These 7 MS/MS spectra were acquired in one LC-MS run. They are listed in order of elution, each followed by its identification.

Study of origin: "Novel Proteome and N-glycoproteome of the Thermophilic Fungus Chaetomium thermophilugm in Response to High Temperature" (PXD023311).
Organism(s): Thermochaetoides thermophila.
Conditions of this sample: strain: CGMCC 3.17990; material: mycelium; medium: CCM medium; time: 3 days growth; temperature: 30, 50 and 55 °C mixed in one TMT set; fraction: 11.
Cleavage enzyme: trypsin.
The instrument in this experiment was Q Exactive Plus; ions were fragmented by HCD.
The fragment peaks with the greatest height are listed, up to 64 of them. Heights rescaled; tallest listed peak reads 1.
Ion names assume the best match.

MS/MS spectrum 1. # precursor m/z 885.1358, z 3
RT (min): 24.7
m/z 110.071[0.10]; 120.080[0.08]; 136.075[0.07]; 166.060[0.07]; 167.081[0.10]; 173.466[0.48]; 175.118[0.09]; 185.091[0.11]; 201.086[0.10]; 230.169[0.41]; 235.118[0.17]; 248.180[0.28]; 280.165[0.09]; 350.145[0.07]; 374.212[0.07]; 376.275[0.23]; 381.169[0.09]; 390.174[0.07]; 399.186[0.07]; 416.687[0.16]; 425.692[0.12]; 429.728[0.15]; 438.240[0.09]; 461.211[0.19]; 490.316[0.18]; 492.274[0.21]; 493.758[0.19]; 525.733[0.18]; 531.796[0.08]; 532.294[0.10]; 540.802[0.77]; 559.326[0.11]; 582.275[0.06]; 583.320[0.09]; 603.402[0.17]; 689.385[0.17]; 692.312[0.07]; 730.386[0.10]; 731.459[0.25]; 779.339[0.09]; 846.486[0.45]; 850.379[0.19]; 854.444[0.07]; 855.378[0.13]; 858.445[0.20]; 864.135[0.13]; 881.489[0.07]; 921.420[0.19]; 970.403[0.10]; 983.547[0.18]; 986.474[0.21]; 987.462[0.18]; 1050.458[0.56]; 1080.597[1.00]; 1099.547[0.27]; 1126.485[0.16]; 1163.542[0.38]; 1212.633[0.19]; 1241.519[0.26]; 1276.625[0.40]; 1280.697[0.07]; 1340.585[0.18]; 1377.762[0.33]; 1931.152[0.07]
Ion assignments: [(376.275, "y1 +K(+229.16)"), (490.316, "y2 +N"), (603.402, "y3 +L"), (731.459, "y4 +Q"), (846.486, "y5 +D"), (983.547, "y6 +H"), (492.274, "y6++"), (1080.597, "y7 +P"), (540.802, "y7++"), (1377.762, "y10 +PSI"), (689.385, "y10++"), (779.339, "b5"), (850.379, "b6 +A"), (921.420, "b7 +A"), (1050.458, "b8 +E"), (1163.542, "b9 +L"), (1276.625, "b10 +L"), (531.796, "y7-H2O++"), (532.294, "y7-NH3++"), (1099.547, "b9-CH4SO"), (1212.633, "b10-CH4SO"), (167.081, "int PS-H2O"), (185.091, "int PS"), (201.086, "int AE"), (235.118, "int PH"), (350.145, "int PHD"), (110.071, "Imm-H"), (230.169, "intact tag")]
Best hit: (+229.16)-GDM(+15.99)ETAAELLPSIPHDQLNK(+229.16) [99%]
Intensity explained: 61%
Cleavages seen: 13 of 19
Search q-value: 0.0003
Observed mass: 2652.386 Da

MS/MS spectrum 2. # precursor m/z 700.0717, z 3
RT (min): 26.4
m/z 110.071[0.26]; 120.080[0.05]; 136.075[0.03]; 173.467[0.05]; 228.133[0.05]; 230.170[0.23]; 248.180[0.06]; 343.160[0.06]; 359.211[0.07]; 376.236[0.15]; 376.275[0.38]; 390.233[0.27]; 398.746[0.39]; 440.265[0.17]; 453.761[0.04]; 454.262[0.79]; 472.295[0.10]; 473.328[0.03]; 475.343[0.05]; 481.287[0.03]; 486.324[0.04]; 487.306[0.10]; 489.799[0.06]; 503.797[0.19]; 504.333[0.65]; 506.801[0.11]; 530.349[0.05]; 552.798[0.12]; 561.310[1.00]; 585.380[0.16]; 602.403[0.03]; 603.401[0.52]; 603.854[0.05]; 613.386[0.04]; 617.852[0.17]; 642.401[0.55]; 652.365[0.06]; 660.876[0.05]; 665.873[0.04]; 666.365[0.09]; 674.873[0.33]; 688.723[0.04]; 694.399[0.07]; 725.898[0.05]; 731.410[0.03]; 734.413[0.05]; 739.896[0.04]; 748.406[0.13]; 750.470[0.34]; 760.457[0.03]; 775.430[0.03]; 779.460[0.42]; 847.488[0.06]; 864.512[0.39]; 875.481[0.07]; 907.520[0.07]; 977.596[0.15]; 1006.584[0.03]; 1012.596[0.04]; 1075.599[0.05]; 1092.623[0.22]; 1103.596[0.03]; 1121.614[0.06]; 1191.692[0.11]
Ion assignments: [(376.275, "y1 +K(+229.16)"), (504.333, "y2 +Q"), (603.401, "y3 +V"), (750.470, "y4 +F"), (864.512, "y5 +N"), (977.596, "y6 +L"), (1092.623, "y7 +D"), (1191.692, "y8 +V"), (359.211, "b1 +(+229.16)-E"), (472.295, "b2 +L"), (585.380, "b3 +L"), (642.401, "b4 +G"), (779.460, "b5 +H"), (390.233, "b5++"), (907.520, "b6 +Q"), (454.262, "b6++"), (1006.584, "b7 +V"), (503.797, "b7++"), (1121.614, "b8 +D"), (561.310, "b8++"), (617.852, "b9++ +L"), (674.873, "b10++ +N"), (748.406, "b11++ +F"), (486.324, "y2-H2O"), (487.306, "y2-NH3"), (847.488, "y5-NH3"), (1075.599, "y7-NH3"), (1103.596, "b8-H2O"), (552.798, "b8-NH3++"), (665.873, "b10-H2O++"), (666.365, "b10-NH3++"), (739.896, "b11-NH3++"), (694.399, "parent-NH3+++"), (228.133, "int QV"), (343.160, "int QVD"), (110.071, "Imm-H"), (120.080, "Imm-F"), (230.170, "intact tag")]
Best hit: (+229.16)-ELLGHQVDLNFVQK(+229.16) [99%]
Intensity explained: 82%
Cleavages seen: 13 of 13
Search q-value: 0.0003
Observed mass: 2097.193 Da

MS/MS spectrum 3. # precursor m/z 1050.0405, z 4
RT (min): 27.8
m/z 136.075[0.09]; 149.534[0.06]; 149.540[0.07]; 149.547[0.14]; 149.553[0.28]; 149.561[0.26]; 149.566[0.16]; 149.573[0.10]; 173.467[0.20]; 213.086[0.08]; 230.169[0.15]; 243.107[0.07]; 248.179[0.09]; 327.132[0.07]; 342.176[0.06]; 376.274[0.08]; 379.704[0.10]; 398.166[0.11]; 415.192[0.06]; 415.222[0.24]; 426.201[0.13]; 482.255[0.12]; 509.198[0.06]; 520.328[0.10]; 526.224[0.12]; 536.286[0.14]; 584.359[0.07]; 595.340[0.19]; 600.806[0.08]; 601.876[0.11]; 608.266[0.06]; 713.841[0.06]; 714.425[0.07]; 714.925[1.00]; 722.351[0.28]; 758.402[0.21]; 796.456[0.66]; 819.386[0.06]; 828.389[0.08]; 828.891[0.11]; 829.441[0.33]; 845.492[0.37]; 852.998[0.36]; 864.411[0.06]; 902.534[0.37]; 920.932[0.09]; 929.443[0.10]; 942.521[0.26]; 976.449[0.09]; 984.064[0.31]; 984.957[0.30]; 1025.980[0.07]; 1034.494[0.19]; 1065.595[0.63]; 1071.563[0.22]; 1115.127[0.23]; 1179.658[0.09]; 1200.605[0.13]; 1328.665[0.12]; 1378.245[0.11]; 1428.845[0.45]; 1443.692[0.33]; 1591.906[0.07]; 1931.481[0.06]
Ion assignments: [(376.274, "y1 +K(+229.16)"), (520.328, "y3 +GS"), (845.492, "y6 +PVE"), (601.876, "y7++ +K(+229.16)"), (1428.845, "y9 +PE"), (714.925, "y9++"), (1591.906, "y10 +Y"), (796.456, "y10++"), (852.998, "y11++ +L"), (902.534, "y12++ +V"), (984.064, "y13++ +Y"), (1065.595, "y14++ +Y"), (1115.127, "y15++ +V"), (482.255, "b2 +(+229.16)-DH"), (595.340, "b3 +L"), (758.402, "b4 +Y"), (379.704, "b4++"), (829.441, "b5 +A"), (415.222, "b5++"), (942.521, "b6 +L"), (1071.563, "b7 +E"), (536.286, "b7++"), (1200.605, "b8 +E"), (600.806, "b8++"), (1328.665, "b9 +Q"), (1443.692, "b10 +D"), (722.351, "b10++"), (828.389, "b12++ +PD"), (920.932, "b14++ +AN"), (984.957, "b15++ +Q"), (1034.494, "b16++ +V"), (713.841, "b10-NH3++"), (819.386, "b12-H2O++"), (976.449, "b15-NH3++"), (1025.980, "b16-NH3++"), (213.086, "int DP"), (243.107, "int NQ"), (327.132, "int YY"), (342.176, "int NQV"), (398.166, "int PDAN"), (426.201, "int VYY"), (526.224, "int PDANQ"), (584.359, "int PEK(+229.16)"), (136.075, "Imm-Y"), (230.169, "intact tag"), (828.891, "b12++ iso1")]
Best hit: (+229.16)-DHLYALEEQDPDANQVYYVLYPEK(+229.16)PVEGSK(+229.16) [99%]
Intensity explained: 82%
Cleavages seen: 22 of 29
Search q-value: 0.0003
Observed mass: 4196.133 Da

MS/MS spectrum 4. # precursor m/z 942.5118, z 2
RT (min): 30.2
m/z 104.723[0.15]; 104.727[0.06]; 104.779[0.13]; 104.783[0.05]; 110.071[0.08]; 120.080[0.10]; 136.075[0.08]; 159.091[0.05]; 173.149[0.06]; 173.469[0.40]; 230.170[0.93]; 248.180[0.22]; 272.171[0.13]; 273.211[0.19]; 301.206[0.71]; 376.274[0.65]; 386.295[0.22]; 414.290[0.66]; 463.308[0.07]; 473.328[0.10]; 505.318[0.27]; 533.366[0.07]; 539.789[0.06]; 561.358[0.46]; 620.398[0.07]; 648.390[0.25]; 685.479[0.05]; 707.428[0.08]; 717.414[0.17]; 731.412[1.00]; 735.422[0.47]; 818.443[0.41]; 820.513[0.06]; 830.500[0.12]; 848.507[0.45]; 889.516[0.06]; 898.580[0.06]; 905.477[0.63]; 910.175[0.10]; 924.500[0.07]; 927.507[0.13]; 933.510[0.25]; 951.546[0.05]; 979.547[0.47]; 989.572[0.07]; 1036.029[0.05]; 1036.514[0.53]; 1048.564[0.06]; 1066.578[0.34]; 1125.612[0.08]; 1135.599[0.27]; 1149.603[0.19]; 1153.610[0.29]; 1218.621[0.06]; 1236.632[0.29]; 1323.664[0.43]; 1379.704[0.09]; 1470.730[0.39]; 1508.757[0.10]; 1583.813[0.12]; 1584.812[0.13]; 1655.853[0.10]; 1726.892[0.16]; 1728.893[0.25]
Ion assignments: [(376.274, "y1 +K(+229.16)"), (505.318, "y2 +E"), (731.412, "y4 +PE"), (818.443, "y5 +S"), (905.477, "y6 +S"), (1036.514, "y7 +M"), (1149.603, "y8 +L"), (1236.632, "y9 +S"), (1323.664, "y10 +S"), (1470.730, "y11 +F"), (1583.813, "y12 +I"), (301.206, "b1 +(+229.16)-A"), (414.290, "b2 +I"), (561.358, "b3 +F"), (648.390, "b4 +S"), (735.422, "b5 +S"), (848.507, "b6 +L"), (979.547, "b7 +M"), (1066.578, "b8 +S"), (1153.610, "b9 +S"), (1379.704, "b11 +PE"), (1508.757, "b12 +E"), (1218.621, "y9-H2O"), (717.414, "b5-H2O"), (830.500, "b6-H2O"), (1048.564, "b8-H2O"), (1135.599, "b9-H2O"), (273.211, "a1"), (386.295, "a2"), (533.366, "a3"), (620.398, "a4"), (707.428, "a5"), (820.513, "a6"), (951.546, "a7"), (1125.612, "a9"), (933.510, "parent-H2O++"), (120.080, "Imm-F"), (230.170, "intact tag"), (1584.812, "y12 iso1")]
Best hit: (+229.16)-AIFSSLMSSPEEK(+229.16) [99%]
Intensity explained: 82%
Cleavages seen: 11 of 12
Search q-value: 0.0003
Observed mass: 1883.009 Da

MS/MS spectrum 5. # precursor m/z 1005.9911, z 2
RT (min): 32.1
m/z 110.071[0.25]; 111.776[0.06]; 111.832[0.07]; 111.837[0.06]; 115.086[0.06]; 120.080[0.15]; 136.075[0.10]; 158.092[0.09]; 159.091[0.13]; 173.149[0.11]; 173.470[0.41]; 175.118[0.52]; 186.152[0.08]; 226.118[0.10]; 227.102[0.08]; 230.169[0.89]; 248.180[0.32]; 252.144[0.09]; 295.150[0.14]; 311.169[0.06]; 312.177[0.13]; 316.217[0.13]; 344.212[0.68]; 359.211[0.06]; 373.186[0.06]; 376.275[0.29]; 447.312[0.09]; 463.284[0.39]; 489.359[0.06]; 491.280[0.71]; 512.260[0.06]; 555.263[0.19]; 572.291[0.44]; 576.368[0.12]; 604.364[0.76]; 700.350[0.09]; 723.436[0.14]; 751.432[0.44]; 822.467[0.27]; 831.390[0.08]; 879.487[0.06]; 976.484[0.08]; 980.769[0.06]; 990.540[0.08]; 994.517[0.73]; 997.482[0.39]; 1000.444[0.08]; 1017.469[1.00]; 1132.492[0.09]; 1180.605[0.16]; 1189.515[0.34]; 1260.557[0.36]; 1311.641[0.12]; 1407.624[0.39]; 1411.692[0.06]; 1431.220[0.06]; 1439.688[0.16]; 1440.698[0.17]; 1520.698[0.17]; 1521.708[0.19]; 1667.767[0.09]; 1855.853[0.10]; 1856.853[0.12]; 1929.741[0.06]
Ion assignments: [(175.118, "y1 +R"), (312.177, "y2 +H"), (572.291, "y4 +PY"), (700.350, "y5 +Q"), (831.390, "y6 +M"), (1017.469, "y7 +W"), (1132.492, "y8 +D"), (1189.515, "y9 +G"), (1260.557, "y10 +A"), (1407.624, "y11 +F"), (1520.698, "y12 +L"), (1667.767, "y13 +F"), (344.212, "b1 +(+229.16)-N"), (491.280, "b2 +F"), (604.364, "b3 +L"), (751.432, "b4 +F"), (822.467, "b5 +A"), (879.487, "b6 +G"), (994.517, "b7 +D"), (1180.605, "b8 +W"), (1311.641, "b9 +M"), (1439.688, "b10 +Q"), (158.092, "y1-NH3"), (295.150, "y2-NH3"), (555.263, "y4-NH3"), (1000.444, "y7-NH3"), (316.217, "a1"), (463.284, "a2"), (576.368, "a3"), (723.436, "a4"), (1411.692, "a10"), (997.482, "parent-NH3++"), (226.118, "int QP"), (110.071, "Imm-H"), (120.080, "Imm-F"), (136.075, "Imm-Y"), (159.091, "Imm-W"), (230.169, "intact tag"), (1440.698, "b10 iso1"), (1521.708, "y12 iso1")]
Best hit: (+229.16)-NFLFAGDWMQPYHR [99%]
Intensity explained: 82%
Cleavages seen: 12 of 13
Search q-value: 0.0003
Observed mass: 2009.968 Da

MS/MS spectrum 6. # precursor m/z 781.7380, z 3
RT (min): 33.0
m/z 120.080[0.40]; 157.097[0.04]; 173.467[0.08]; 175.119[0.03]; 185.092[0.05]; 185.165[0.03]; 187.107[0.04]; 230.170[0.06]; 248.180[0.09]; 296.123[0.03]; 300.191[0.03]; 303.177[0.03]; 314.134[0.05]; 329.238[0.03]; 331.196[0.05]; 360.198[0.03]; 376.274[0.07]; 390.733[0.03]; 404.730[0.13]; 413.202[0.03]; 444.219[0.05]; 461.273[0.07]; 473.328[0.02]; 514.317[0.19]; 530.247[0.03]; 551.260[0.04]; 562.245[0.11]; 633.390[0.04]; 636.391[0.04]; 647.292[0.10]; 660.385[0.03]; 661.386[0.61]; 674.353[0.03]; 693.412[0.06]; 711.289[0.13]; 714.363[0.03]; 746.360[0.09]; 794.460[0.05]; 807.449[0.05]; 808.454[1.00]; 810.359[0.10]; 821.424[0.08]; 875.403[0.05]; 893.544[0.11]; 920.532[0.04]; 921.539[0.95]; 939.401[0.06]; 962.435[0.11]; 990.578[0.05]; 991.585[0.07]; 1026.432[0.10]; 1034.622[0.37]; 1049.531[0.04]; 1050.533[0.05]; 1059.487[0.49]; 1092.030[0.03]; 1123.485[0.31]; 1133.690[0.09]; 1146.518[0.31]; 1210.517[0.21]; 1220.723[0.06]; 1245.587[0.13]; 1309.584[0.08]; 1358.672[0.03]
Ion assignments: [(175.119, "y1 +R"), (303.177, "y3 +AG"), (551.260, "y5 +TM(+15.99)"), (711.289, "y6 +C(+57.02)"), (810.359, "y7 +V"), (939.401, "y8 +E"), (1026.432, "y9 +S"), (1123.485, "y10 +P"), (562.245, "y10++"), (1210.517, "y11 +S"), (1309.584, "y12 +V"), (329.238, "b1 +(+229.16)-V"), (514.317, "b3 +GQ"), (661.386, "b4 +F"), (808.454, "b5 +F"), (921.539, "b6 +I"), (1034.622, "b7 +I"), (1133.690, "b8 +V"), (1220.723, "b9 +S"), (647.292, "y6-CH4SO"), (746.360, "y7-CH4SO"), (875.403, "y8-CH4SO"), (962.435, "y9-CH4SO"), (1059.487, "y10-CH4SO"), (530.247, "y10-CH4SO++"), (1146.518, "y11-CH4SO"), (1245.587, "y12-CH4SO"), (1358.672, "y13-CH4SO"), (633.390, "a4"), (893.544, "a6"), (157.097, "int SP-CO"), (185.092, "int SP"), (187.107, "int VS"), (296.123, "int PSE-H2O"), (300.191, "int IVS"), (314.134, "int PSE"), (413.202, "int PSEV"), (120.080, "Imm-F"), (230.170, "intact tag")]
Best hit: (+229.16)-VGQFFIIVSPSEVC(+57.02)TM(+15.99)AGR [99%]
Intensity explained: 84%
Cleavages seen: 15 of 18
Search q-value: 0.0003
Observed mass: 2342.192 Da

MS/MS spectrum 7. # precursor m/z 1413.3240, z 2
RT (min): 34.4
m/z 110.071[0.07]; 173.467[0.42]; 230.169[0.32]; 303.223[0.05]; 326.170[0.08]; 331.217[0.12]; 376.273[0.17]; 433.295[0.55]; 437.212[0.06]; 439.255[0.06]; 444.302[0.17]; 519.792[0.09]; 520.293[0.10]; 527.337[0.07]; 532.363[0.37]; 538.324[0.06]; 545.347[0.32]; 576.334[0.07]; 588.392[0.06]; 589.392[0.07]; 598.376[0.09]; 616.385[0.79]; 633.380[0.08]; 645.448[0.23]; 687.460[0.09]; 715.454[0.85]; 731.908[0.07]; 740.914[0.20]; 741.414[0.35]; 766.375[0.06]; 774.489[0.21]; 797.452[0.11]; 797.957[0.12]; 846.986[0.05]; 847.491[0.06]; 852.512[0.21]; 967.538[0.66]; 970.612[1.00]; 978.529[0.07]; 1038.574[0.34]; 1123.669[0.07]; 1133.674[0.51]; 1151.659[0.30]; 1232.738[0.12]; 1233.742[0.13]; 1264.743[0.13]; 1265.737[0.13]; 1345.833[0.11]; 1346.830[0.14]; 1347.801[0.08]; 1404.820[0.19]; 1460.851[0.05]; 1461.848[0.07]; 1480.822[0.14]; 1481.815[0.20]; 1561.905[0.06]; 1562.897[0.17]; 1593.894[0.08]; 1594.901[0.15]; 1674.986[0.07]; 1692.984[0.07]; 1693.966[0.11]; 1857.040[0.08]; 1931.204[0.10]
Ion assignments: [(376.273, "y1 +K(+229.16)"), (433.295, "y2 +G"), (532.363, "y3 +V"), (645.448, "y4 +I"), (774.489, "y5 +E"), (970.612, "y7 +PV"), (1133.674, "y8 +Y"), (1232.738, "y9 +V"), (1345.833, "y10 +L"), (1460.851, "y11 +D"), (1561.905, "y12 +T"), (1674.986, "y13 +L"), (331.217, "b1 +(+229.16)-T"), (444.302, "b2 +L"), (545.347, "b3 +T"), (616.385, "b4 +A"), (715.454, "b5 +V"), (852.512, "b6 +H"), (967.538, "b7 +D"), (1038.574, "b8 +A"), (1151.659, "b9 +I"), (1264.743, "b10 +L"), (1480.822, "b12 +TD"), (740.914, "b12++"), (1593.894, "b13 +L"), (797.452, "b13++"), (1692.984, "b14 +V"), (846.986, "b14++"), (527.337, "b3-H2O"), (598.376, "b4-H2O"), (731.908, "b12-H2O++"), (303.223, "a1"), (588.392, "a4"), (687.460, "a5"), (1123.669, "a9"), (1404.820, "parent-NH3++"), (326.170, "int PVE"), (437.212, "int HDAI"), (439.255, "int PVEI"), (538.324, "int PVEIV"), (110.071, "Imm-H"), (230.169, "intact tag"), (741.414, "b12++ iso1"), (797.957, "b13++ iso1"), (847.491, "b14++ iso1"), (1233.742, "y9 iso1"), (1265.737, "b10 iso1"), (1346.830, "y10 iso1"), (1461.848, "y11 iso1"), (1481.815, "b12 iso1")]
Best hit: (+229.16)-TLTAVHDAILTDLVYPVEIVGK(+229.16) [99%]
Intensity explained: 86%
Cleavages seen: 20 of 21
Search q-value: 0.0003
Observed mass: 2824.633 Da